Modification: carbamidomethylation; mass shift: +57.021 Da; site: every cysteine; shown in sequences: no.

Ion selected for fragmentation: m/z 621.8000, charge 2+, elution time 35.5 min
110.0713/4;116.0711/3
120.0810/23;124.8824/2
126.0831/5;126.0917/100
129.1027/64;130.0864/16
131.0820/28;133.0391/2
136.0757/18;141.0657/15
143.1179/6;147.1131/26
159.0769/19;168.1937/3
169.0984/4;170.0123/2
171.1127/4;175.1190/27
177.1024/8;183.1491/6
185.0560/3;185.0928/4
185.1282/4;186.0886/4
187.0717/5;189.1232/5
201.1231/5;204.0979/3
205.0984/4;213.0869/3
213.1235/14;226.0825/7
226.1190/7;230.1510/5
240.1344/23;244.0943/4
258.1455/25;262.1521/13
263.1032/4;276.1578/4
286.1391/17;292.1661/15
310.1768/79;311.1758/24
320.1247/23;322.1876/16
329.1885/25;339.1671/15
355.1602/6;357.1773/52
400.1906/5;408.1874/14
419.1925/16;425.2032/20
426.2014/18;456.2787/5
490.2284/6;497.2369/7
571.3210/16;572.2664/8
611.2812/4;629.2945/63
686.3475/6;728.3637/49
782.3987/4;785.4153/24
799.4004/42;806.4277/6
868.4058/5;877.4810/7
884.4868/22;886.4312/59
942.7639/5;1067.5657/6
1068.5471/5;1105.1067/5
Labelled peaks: 310.1768 y2; 129.1027 y1-18; 629.2945 y5; 886.4312 y8; 357.1773 b3; 728.3637 y6; 799.4004 y7; 131.0820 SA-28 internal; 147.1131 y1; 258.1455 SAV internal; 120.0810 F immonium; 320.1247 GFD internal; 240.1344 SAV-18 internal; 425.2032 y3; 159.0769 SA internal; 426.2014 b4-18; 136.0757 Y immonium; 419.1925 VGFD internal; 130.0864 y1-17; 141.0657 SA-18 internal; 292.1661 y2-18; 339.1671 b3-18; 177.1024 GF-28 internal; 497.2369 b5-18; 143.1179 AV-28 internal; 171.1127 AV internal; 263.1032 FD internal; 205.0984 GF internal; 611.2812 y5-18
Proposed peptides: {"[+42.0106]-ADKSAVGFDYK": "toss-up, 50%", "ADK[+42.0106]SAVGFDYK": "long shot, 35%"}
Positional isomers that this scan does not fully resolve.
Precursor neutral mass: 1241.585 Da

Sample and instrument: Species of origin: Homo sapiens. The proteins had been digested by trypsin. The peptide ions were fragmented by HCD.